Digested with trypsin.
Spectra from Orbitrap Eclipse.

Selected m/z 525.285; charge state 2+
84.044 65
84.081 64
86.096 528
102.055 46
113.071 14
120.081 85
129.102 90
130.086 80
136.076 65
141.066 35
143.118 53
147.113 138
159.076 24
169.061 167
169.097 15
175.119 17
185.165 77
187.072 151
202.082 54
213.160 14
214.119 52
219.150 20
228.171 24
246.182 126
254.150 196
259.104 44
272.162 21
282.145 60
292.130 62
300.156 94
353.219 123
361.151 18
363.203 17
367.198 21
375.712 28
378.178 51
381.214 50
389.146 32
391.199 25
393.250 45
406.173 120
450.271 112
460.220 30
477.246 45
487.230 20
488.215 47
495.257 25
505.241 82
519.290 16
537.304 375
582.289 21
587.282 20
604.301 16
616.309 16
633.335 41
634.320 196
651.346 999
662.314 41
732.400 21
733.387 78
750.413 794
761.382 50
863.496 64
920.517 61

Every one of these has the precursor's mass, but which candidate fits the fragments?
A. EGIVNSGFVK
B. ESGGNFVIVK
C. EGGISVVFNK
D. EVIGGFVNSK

A, that is, EGIVNSGFVK.

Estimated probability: 99%
Peak identities: 651.346 (y_6+), 750.413 (y_7+), 86.096 (immonium L/I), 537.304 (y_5+), 634.320 (y_6-NH3+), 169.061 (b_2-H2O+), 187.072 (b_2+), 147.113 (y_1+), 246.182 (y_2+), 406.173 (int(NSGF)), 450.271 (y_4+), 300.156 (b_3+), 129.102 (y_1-H2O+), 120.081 (immonium F), 130.086 (y_1-NH3+), 733.387 (y_7-NH3+), 185.165 (int(IV-CO)), 84.044 (immonium E-H2O), 863.496 (y_8+), 84.081 (immonium K-NH3), 292.130 (int(SGF)), 920.517 (y_9+), 282.145 (b_3-H2O+), 202.082 (int(NS)), 214.119 (int(VN)), 381.214 (b_4-H2O+), 102.055 (a_1+), 393.250 (y_3+), 259.104 (int(NSG)), 633.335 (y_6-H2O+), 375.712 (y_7++), 495.257 (b_5-H2O+), 391.199 (int(SGFV)), 159.076 (a_2+), 228.171 (y_2-H2O+), 582.289 (b_6-H2O+), 272.162 (a_3+), 367.198 (y_7-NH3++), 732.400 (y_7-H2O+), 519.290 (y_5-H2O+), 213.160 (int(IV))